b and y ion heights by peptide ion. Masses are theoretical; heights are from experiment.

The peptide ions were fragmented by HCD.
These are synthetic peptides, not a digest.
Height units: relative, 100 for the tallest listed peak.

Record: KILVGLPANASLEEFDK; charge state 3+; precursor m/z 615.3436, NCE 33
147.113 11 y1
242.186 4 b2
262.140 19 y2
355.270 16 b3
361.252 5 b7++
390.692 3 y6++
409.208 32 y3
453.792 1 b9++
454.339 14 b4
489.311 5 b10++
511.360 22 b5
538.251 28 y4
610.793 17 y11++
624.444 100 b6
667.293 46 y5
780.377 39 y6
792.534 27 b8
867.409 65 y7
906.577 15 b9
938.447 25 y8
977.614 3 b10
1052.490 26 y9
1064.646 1 b11
1123.527 13 y10
1220.579 6 y11

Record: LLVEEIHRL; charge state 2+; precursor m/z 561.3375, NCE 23
132.102 2 y1
227.175 71 b2
288.203 18 y2
326.244 16 b3
398.719 6 y6++
425.262 25 y3
448.253 91 y7++
455.286 7 b4
495.790 38 b8++
504.795 54 y8++
538.346 22 y4
584.329 12 b5
667.389 30 y5
697.413 3 b6
796.431 74 y6
834.472 14 b7
895.500 100 y7
1008.584 5 y8

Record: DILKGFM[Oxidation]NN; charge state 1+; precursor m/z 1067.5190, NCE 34
133.061 5 y1
229.118 100 b2
247.104 15 y2
342.202 39 b3
394.139 19 y3
470.297 13 b4
527.319 58 b5
541.208 6 y4
598.229 7 y5
674.387 42 b6
726.324 50 y6
821.423 8 b7
839.408 20 y7
935.466 7 b8
952.492 4 y8

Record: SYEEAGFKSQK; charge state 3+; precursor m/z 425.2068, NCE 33
147.113 80 y1
251.103 34 b2
275.171 9 y2
319.187 9 y5++
347.698 34 y6++
362.203 86 y3
380.145 5 b3
383.216 75 y7++
447.738 27 y8++
490.298 52 y4
512.259 50 y9++
593.791 16 y10++
637.367 25 y5
694.388 86 y6
765.425 100 y7
894.468 30 y8
1023.511 7 y9

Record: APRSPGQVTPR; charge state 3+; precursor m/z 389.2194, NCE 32
136.589 3 y2++
169.097 4 b2
175.119 41 y1
187.113 6 y3++
206.619 3 b4++
236.648 2 y4++
255.145 41 b5++
272.172 76 y2
283.656 11 b6++
329.188 33 y6++
347.685 10 b7++
373.219 88 y3
397.219 1 b8++
412.230 30 b4
472.288 100 y4
496.270 6 b10++
499.281 20 y9++
509.283 1 b5
547.807 61 y10++
566.305 57 b6
600.346 17 y5
657.368 11 y6
694.363 47 b7
754.421 3 y7
793.432 2 b8
841.453 3 y8

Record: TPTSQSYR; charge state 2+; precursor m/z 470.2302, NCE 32
175.119 10 y1
199.108 36 b2
300.155 3 b3
338.182 4 y2
371.180 3 y6++
387.187 2 b4
419.706 100 y7++
425.214 26 y3
553.273 27 y4
640.305 66 y5
741.353 97 y6
838.405 19 y7

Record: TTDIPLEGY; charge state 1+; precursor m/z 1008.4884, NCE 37
182.081 66 y1
203.103 20 b2
239.103 27 y2
318.130 100 b3
368.145 13 y3
431.214 5 b4
481.229 7 y4
528.266 9 b5
578.282 32 y5

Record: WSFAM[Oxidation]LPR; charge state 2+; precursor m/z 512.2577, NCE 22
175.119 2 y1
272.172 26 y2
274.119 46 b2
302.168 3 y5++
375.702 22 y6++
385.256 17 y3
419.218 3 y7++
421.187 5 b3
492.224 4 b4
532.291 19 y4
603.328 45 y5
639.260 2 b5
750.397 100 y6
752.344 4 b6
837.429 57 y7